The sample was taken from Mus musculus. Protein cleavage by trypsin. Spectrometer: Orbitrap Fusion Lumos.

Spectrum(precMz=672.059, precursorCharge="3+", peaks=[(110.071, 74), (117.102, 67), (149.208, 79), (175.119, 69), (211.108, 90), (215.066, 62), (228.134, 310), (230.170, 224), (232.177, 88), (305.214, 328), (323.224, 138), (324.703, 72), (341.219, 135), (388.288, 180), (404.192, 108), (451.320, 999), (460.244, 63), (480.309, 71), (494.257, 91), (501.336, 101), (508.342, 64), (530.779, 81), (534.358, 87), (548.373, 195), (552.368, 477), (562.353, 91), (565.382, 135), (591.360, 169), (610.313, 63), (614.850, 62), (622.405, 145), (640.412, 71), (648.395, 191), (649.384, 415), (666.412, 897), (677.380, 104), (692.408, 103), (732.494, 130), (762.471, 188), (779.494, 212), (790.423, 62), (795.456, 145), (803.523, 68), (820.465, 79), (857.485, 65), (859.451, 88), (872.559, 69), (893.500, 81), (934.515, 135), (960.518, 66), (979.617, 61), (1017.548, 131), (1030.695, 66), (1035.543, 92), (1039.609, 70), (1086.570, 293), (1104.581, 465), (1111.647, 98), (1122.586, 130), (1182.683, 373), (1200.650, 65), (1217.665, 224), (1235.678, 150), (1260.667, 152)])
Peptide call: VQLLHTQNTSLINTK[TMTpro]
Confidence: secure, 99%
Mods: a TMTpro tag on K15
Monoisotopic mass: 2013.1543 Da
Explained intensity: 59%
Bond coverage: 12 of 14
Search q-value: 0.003
Measured neutral mass: 2013.155 Da
Fragment matches:
H immonium 110.071
b2-17 211.108
b2 228.134
tag ion 305.214
y3-18^2 324.703
b3 341.219
y1 451.320
y2-18 534.358
y2 552.368
b5 591.360
y3-18 648.395
y3-17 649.384
y3 666.412
b6 692.408
y4-17 762.471
y4 779.494
b7 820.465
b8 934.515
y6 979.617
b9-18 1017.548
b10-18 1104.581
b10 1122.586
b11-18 1217.665
b11 1235.678